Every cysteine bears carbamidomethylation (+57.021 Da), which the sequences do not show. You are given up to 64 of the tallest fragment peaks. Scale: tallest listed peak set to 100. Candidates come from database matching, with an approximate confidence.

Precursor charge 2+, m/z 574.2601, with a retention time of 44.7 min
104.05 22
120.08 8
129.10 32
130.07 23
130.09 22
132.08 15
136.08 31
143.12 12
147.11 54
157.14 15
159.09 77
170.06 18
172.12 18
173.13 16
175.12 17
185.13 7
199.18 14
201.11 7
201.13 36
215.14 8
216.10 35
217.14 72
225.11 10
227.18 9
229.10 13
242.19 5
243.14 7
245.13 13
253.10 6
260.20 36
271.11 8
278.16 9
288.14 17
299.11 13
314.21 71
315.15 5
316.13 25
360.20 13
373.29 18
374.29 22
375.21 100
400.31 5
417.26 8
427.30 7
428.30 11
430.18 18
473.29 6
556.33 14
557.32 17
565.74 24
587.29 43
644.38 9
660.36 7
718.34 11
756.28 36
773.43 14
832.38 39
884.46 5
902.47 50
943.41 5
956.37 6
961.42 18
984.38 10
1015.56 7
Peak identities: y1 147.11, y2 278.16, y3 375.21, y5 587.29, y6 718.34, y7 832.38, y8 961.42, b2 316.13, b3 430.18, y1-18 129.10, y1-17 130.09, y8-18 943.41, b6-17 756.28, b8-17 984.38, a2 288.14, prec-17(2+) 565.74, immonium M 104.05, immonium W 159.09
Call: WENMPDPMK 99%
Formula: C50H74N12O15S2
Theoretical neutral mass: 1146.4838 Da
Precursor mass error: +19.0 ppm
Share of listed intensity explained: 42%
Bond coverage: 7 of 8
Precursor neutral mass: 1146.506 Da

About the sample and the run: Experimental condition: material: bacterial cells; medium: meat simulation medium; time: exponential growth phase. Peptides were produced with trypsin as the protease. The instrument in this experiment was Q Exactive HF-X; ions were fragmented by HCD.